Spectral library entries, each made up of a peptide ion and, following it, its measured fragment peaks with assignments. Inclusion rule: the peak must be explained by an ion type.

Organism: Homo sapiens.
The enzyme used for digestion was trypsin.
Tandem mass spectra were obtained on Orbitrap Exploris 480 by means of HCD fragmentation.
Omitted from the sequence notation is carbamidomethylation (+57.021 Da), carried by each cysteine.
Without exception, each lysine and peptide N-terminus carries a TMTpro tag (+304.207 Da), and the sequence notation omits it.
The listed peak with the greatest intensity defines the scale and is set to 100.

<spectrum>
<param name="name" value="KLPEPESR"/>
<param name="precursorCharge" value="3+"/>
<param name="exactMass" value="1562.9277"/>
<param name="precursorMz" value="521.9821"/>
<Mz>158.09 175.12 262.15 305.21 369.26 425.80 471.22 488.25 538.85 651.90 714.34 827.42</Mz>
<i>11 34 52 100 9 13 9 48 26 11 28 14</i>
<label>"y_1-NH3" "y_1" "y_2" "intact tag" "b_1++" "b_2++" "y_4-NH3" "y_4" "b_4++" "b_6++" "y_6" "y_7"</label>
</spectrum>
Match confidence: high